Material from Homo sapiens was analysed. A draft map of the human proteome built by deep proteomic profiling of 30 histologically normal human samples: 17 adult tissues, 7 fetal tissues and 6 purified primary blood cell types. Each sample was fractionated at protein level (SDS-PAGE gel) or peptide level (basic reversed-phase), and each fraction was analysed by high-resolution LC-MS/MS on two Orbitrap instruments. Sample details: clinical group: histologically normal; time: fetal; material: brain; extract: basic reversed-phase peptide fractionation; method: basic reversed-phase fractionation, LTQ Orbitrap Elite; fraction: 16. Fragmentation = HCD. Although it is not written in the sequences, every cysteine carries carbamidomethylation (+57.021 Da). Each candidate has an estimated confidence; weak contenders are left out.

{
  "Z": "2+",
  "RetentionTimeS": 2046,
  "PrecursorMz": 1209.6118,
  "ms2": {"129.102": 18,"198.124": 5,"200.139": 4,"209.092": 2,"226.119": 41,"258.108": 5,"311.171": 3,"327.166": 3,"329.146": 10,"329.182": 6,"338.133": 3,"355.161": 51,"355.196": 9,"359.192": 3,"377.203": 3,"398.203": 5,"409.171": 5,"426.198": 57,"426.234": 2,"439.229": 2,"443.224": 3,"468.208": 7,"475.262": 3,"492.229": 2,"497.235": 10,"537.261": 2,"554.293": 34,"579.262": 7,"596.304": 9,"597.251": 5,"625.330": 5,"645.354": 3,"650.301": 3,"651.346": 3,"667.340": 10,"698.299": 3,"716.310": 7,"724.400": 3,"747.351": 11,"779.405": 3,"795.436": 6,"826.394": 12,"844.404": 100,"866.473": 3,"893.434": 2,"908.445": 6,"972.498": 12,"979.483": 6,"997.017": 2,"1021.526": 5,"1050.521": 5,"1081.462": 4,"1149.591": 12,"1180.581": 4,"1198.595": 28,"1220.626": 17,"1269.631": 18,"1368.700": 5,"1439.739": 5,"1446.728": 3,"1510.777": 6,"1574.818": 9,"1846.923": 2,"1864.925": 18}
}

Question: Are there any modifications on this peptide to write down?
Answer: No, nothing to report.

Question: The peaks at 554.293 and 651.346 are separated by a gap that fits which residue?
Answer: Measured gap 97.053 versus residue mass 97.053: a match to proline (P).

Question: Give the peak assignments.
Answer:
129.102  y1-H2O
198.124  a2
200.139  internal AK
209.092  b2-NH3
226.119  b2
258.108  internal QE
311.171  internal EAK-H2O
327.166  a3
329.146  internal QEA
329.182  internal EAK
338.133  b3-NH3
355.161  b3
355.196  internal PEK
359.192  y3-H2O
377.203  y3
398.203  a4
409.171  b4-NH3
426.198  b4
426.234  internal EAKP
468.208  internal PPASD
492.229  y4
497.235  internal PQEAA
537.261  b5-NH3
554.293  b5
579.262  y5
596.304  internal PQEAAV
597.251  internal PPASDE
650.301  y6
651.346  b6
747.351  y7
779.405  b7
826.394  y8-H2O
844.404  y8
908.445  b8
972.498  y9
979.483  b9
997.017  y19²⁺
1050.521  b10
1149.591  b11
1180.581  y11-H2O
1198.595  y11
1220.626  b12
1269.631  y12
1368.700  y13
1439.739  y14
1446.728  b14
1510.777  y15
1574.818  b15
1846.923  y18-H2O
1864.925  y18

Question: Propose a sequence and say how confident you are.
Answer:
#1 PQEAKPQEAAVAPEKPPASDETK (high, 99%)

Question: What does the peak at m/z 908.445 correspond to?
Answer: Ion b8 is the peak at m/z 908.445: the first 8 residues (PQEAKPQE), charge 1+.

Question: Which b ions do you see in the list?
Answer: b2, b3, b4, b5, b6, b7, b8, b9, b10, b11, b12, b14 and b15.

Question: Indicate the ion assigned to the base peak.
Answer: The identity of the m/z 844.404 peak is y8: the last 8 residues (PPASDETK), charge 1+.